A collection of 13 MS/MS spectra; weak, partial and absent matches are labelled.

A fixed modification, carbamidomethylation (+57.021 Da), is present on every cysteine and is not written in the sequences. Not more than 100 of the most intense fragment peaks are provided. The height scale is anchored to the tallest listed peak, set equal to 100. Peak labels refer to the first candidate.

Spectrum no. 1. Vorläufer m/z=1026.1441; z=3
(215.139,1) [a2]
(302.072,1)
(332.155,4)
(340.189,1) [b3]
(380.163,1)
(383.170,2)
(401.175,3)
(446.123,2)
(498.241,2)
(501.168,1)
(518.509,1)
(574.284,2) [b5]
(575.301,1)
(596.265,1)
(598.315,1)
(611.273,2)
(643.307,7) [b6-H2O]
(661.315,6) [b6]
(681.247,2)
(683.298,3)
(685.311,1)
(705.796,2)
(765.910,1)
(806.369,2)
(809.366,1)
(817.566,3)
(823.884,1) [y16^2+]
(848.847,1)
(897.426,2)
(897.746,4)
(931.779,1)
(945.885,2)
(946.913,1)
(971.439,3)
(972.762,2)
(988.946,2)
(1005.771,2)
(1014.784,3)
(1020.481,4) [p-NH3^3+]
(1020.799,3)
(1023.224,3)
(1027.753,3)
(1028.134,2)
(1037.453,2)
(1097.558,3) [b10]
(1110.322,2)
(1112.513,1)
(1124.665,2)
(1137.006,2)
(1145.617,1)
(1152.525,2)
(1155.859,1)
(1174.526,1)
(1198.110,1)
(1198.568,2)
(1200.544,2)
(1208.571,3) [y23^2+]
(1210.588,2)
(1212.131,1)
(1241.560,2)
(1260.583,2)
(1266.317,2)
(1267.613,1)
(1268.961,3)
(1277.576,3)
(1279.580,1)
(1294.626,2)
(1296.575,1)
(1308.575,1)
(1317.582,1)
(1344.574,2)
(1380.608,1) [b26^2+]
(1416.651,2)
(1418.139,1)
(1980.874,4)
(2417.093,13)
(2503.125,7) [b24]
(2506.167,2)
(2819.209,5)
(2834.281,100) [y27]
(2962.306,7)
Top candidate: IEPFSSPPELPDVMKPQDSGGSANEQAVQ, carrying a sodium ion in place of a proton (+21.982 Da) at an undetermined site, probability 40%

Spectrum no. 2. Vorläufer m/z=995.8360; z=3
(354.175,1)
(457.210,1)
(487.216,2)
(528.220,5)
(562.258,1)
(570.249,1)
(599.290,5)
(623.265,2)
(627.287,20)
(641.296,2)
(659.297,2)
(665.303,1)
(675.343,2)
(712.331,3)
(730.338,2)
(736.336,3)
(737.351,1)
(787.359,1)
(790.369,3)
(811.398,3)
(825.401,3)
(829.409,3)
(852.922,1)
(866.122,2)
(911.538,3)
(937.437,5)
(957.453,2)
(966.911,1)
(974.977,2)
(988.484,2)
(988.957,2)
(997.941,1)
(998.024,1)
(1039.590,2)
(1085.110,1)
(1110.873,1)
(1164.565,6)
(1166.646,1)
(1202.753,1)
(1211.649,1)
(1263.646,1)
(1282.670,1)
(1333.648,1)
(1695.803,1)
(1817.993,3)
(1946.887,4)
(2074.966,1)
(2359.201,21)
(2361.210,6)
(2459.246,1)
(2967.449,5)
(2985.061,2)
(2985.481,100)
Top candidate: not identified

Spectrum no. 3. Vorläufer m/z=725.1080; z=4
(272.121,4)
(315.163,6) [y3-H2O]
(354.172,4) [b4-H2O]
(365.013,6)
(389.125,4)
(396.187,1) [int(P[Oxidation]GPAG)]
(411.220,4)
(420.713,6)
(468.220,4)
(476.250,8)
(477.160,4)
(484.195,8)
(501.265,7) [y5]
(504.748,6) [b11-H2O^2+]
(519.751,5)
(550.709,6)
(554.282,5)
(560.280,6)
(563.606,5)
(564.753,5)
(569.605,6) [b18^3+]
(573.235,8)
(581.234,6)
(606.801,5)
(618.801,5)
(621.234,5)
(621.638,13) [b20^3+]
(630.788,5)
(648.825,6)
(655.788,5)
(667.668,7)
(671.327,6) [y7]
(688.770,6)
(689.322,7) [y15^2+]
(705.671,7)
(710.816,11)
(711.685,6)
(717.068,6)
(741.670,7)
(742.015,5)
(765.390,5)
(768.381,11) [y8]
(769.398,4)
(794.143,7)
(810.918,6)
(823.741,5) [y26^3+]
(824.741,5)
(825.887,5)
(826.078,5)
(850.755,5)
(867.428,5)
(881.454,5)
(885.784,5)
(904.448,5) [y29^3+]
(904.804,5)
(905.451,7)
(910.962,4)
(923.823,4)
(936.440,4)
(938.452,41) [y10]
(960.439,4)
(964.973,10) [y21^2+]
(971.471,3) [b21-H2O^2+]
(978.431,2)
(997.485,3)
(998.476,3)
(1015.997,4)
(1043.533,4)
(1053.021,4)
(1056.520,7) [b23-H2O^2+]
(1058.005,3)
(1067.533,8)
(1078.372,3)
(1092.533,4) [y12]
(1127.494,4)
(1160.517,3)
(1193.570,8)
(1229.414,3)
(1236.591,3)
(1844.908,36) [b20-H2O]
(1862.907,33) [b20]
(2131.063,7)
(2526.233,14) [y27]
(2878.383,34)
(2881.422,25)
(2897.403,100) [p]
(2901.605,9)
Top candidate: EGGKGPRGETGPAGRP[Oxidation]GEVGPP[Oxidation]GPP[Oxidation]GPAGEK, probability 35%

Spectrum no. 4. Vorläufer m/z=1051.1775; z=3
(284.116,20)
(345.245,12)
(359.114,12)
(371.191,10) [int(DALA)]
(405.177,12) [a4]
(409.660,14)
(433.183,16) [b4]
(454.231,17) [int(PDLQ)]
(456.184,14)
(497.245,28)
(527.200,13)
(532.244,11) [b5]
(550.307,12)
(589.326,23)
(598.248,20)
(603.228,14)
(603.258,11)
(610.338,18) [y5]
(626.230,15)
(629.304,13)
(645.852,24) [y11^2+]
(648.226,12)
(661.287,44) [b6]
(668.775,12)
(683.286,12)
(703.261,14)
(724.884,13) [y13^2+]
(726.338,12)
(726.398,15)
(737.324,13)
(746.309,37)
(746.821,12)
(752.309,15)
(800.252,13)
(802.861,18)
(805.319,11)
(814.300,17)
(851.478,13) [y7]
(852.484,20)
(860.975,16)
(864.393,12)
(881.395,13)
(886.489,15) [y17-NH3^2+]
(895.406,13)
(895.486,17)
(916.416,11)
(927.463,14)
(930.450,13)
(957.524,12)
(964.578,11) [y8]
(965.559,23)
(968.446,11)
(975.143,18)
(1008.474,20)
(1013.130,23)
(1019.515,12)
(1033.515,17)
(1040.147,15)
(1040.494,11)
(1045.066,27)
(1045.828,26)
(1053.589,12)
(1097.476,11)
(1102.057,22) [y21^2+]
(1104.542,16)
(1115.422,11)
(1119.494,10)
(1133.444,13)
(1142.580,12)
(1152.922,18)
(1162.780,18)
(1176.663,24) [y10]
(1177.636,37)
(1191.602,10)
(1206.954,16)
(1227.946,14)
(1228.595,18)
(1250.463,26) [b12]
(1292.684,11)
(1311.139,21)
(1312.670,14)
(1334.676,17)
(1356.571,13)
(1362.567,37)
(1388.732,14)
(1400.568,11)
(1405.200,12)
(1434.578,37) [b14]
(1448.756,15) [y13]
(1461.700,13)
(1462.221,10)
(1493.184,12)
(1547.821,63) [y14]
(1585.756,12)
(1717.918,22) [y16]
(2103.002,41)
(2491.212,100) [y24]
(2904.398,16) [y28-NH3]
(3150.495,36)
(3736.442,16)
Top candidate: MVN[Deamidated]SVEGCADDALAGLVASNPDLQLLQGHR, probability 85%
Chemical formula: C131H215N39O47S2
Backbone bonds with an ion: 13 of 29
Source protein: Triokinase/FMN cyclase (Tkfc, Q8VC30)
Location: 6-35

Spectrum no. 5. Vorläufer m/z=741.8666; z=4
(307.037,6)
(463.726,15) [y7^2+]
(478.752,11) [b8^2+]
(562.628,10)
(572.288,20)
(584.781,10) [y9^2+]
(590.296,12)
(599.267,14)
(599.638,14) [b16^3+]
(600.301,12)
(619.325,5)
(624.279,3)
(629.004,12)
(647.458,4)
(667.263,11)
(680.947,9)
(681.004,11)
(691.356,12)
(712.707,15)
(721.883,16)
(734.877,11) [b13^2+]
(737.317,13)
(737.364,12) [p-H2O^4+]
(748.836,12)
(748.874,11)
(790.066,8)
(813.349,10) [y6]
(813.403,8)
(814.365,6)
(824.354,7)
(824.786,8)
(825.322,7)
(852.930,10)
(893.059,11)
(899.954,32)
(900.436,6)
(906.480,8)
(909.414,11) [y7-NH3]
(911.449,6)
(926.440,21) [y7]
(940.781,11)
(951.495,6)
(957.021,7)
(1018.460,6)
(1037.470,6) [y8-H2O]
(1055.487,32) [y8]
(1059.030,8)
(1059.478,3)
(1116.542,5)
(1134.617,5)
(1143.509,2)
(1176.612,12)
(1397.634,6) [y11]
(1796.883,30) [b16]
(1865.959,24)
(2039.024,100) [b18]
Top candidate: YKGNVEHKN[Deamidated]GQLVVDNLEINTYQCK, probability 70% / YKGNVEHKNGQ[Deamidated]LVVDNLEINTYQCK, probability 5%
The fragments leave the site open.

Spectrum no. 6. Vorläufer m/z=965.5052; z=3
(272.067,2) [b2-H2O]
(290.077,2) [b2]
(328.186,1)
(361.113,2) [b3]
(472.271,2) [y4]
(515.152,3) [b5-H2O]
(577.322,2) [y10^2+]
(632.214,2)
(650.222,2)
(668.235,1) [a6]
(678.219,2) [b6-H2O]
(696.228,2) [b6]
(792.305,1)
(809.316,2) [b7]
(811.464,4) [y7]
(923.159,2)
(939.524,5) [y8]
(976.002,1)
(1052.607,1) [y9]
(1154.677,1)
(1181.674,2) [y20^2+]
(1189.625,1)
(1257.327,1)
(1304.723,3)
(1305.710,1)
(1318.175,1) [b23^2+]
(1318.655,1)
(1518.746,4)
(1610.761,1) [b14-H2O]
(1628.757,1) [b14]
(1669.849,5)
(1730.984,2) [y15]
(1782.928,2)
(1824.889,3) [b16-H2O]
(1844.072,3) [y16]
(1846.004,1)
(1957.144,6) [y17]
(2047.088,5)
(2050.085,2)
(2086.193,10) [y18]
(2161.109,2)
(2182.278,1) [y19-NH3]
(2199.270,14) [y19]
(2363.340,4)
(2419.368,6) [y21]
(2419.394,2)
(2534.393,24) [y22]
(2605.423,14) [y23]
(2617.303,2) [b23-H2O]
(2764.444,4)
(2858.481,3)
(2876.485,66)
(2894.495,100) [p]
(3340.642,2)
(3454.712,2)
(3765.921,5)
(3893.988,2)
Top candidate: ECAN[Deamidated]GYLELLDHVLLTLQKPNPDLK, probability 98%
Chemical formula: C129H208N32O41S
Backbone bonds with an ion: 16 of 24
Source protein: Talin-1 (Tln1, P26039)
Location: 2242-2266

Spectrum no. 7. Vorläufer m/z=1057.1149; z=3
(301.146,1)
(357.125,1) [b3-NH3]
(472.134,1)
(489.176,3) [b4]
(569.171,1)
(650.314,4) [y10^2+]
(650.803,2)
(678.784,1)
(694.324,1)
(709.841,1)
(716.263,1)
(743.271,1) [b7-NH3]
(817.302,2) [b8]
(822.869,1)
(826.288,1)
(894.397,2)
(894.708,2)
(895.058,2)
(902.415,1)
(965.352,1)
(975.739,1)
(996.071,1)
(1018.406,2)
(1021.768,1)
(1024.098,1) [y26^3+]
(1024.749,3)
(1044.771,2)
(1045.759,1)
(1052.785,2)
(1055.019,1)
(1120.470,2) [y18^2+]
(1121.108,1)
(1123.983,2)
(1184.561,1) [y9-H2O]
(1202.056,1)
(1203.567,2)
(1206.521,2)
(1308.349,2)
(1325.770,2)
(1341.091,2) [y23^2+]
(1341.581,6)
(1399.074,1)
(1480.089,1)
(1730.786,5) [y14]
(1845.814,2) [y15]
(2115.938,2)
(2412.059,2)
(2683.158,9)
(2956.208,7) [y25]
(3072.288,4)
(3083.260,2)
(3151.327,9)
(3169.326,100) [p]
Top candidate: VNCDPSSGLSCFN[Deamidated]SEQSPPLCHDYELR, probability 30%

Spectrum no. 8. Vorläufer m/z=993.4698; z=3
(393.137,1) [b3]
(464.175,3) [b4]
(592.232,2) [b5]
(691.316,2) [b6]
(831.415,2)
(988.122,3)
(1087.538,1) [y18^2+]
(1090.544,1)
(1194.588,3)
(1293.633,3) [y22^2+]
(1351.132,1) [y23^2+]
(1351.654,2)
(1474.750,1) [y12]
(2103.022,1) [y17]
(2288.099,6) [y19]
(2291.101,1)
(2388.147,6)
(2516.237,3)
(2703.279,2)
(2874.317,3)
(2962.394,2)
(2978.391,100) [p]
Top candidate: NYDAQVNAQQWADKCTFSHSPIELR, probability 90%
Chemical formula: C129H192N38O42S
Backbone bonds with an ion: 8 of 24
Source protein: Cysteine-rich secretory protein 1 (Crisp1, Q03401)
Location: 66-90
Termini: one end was not made by the enzyme

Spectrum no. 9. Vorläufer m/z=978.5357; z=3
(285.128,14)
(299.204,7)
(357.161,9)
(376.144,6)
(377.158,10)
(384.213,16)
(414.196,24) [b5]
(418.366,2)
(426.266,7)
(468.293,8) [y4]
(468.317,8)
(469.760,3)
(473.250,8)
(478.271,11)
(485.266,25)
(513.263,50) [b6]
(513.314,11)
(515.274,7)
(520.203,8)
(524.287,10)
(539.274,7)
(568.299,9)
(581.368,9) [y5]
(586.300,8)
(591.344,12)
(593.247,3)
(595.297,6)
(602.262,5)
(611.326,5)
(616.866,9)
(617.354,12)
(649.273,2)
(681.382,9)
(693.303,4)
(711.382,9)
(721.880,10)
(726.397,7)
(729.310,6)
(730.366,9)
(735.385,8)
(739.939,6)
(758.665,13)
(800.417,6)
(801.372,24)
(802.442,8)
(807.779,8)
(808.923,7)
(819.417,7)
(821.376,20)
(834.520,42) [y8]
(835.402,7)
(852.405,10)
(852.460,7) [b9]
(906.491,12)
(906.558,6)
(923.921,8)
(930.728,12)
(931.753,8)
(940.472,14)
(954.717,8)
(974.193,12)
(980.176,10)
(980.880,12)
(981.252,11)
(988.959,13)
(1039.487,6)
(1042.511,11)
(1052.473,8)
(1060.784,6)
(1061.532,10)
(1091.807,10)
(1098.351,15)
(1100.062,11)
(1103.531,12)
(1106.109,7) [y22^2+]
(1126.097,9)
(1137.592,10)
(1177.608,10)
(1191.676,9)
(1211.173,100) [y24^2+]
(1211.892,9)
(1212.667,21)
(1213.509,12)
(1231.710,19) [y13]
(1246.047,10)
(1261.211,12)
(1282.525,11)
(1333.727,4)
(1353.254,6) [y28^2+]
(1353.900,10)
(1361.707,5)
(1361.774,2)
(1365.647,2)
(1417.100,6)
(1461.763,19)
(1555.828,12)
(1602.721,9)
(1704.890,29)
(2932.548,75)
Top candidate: VEGGAVPLESSVLVTIEPAGTAPGVIPPVR + a sodium ion in place of a proton (+21.982 Da) (site open), probability 40%

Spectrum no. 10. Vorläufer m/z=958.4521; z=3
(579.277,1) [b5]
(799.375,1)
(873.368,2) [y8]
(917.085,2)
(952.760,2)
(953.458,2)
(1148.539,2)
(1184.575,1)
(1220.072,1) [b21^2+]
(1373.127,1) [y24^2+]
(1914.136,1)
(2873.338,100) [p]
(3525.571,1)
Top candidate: KYESAYGTQFTPCQLLLDHAN[Deamidated]NSSK, probability 50% / KYESAYGTQFTPCQLLLDHANN[Deamidated]SSK, probability 10%
The fragments leave the site open.

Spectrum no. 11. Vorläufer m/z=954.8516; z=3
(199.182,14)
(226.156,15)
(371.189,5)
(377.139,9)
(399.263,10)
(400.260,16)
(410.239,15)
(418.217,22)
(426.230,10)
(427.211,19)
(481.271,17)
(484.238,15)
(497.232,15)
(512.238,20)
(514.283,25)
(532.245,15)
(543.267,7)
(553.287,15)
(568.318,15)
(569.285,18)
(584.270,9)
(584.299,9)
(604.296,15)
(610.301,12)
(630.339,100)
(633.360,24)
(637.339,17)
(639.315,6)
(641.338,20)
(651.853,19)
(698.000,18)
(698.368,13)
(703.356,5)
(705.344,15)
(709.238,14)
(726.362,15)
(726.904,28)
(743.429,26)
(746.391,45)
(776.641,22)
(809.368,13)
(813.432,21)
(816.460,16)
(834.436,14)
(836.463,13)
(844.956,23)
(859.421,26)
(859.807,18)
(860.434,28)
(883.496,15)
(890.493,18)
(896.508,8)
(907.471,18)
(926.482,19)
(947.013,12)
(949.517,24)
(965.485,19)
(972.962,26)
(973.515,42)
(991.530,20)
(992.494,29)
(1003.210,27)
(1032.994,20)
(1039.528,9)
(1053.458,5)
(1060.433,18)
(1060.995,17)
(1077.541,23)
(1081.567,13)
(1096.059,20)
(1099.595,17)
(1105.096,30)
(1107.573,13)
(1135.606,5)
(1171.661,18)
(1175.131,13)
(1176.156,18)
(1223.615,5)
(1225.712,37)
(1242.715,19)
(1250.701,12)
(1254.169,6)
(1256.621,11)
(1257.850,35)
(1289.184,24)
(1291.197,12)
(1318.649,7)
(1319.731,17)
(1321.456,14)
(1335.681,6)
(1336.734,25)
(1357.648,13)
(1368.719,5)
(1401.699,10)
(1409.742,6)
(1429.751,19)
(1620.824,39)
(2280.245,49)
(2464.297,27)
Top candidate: unidentified

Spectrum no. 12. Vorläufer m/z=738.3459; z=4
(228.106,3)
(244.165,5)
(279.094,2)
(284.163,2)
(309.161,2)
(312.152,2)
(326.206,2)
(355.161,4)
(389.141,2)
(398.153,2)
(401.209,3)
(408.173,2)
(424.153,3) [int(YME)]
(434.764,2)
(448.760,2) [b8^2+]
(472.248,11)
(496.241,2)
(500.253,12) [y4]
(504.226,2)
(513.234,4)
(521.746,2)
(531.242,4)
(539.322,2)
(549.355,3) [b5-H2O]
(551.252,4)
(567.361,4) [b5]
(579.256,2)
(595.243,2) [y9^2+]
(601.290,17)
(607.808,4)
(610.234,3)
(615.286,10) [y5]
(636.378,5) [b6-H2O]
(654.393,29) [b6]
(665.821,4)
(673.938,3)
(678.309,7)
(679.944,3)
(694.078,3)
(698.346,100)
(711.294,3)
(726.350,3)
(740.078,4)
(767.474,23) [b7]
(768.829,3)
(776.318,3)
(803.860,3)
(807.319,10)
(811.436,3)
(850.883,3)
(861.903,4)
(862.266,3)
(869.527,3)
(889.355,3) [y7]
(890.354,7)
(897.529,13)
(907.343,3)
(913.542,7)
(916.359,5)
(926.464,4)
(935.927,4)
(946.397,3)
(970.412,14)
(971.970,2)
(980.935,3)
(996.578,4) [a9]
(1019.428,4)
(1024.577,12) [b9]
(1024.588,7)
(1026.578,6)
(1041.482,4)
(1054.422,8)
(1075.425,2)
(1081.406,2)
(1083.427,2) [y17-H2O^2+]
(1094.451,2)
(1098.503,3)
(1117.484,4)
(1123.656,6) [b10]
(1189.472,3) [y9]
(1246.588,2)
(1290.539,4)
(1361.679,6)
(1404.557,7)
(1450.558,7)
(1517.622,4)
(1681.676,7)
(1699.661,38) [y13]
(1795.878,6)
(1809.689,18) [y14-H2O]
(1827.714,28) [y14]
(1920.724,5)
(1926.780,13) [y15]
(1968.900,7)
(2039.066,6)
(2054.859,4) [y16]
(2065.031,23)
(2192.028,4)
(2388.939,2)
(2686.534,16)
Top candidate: IRPISSIEQVQSYMEHYCNN[Deamidated]STHR, probability 85%
Chemical formula: C124H192N38O42S2
Backbone bonds with an ion: 11 of 23
Source protein: Sperm acrosome-associated protein 9 (Spaca9, Q7TPM5)
Location: 40-63

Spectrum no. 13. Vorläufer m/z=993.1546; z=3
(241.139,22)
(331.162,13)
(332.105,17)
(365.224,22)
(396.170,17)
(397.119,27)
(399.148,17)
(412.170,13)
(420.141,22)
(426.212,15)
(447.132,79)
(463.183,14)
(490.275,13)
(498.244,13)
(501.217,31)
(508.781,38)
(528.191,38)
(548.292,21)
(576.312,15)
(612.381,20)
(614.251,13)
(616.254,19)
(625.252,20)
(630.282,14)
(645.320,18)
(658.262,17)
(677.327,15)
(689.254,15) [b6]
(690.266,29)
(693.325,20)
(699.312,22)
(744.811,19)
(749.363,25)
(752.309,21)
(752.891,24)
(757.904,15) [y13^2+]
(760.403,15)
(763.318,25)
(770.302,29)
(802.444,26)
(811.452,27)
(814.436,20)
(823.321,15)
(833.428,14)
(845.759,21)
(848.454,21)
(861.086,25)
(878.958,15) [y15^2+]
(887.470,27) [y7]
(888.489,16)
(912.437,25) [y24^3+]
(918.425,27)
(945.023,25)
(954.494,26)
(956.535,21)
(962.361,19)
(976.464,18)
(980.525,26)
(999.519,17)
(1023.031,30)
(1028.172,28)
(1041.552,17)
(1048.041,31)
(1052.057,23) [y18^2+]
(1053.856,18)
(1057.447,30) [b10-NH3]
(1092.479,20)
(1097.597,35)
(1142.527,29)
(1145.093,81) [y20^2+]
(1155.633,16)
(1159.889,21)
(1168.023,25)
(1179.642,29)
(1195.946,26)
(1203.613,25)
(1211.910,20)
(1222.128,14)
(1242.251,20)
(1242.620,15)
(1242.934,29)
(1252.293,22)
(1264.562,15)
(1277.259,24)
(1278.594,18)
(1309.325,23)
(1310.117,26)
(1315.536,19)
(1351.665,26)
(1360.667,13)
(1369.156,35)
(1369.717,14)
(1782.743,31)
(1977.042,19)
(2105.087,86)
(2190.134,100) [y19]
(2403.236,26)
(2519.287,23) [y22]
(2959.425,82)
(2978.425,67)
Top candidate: LESEDDVSQAFLEAVAEEKPHVKPYF, probability 40%

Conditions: The sample analysed here came from Mus musculus. Protease: trypsin. Instrument of acquisition: timsTOF Pro. Where isotope peaks gave a fragment's charge, it was converted to its singly charged m/z.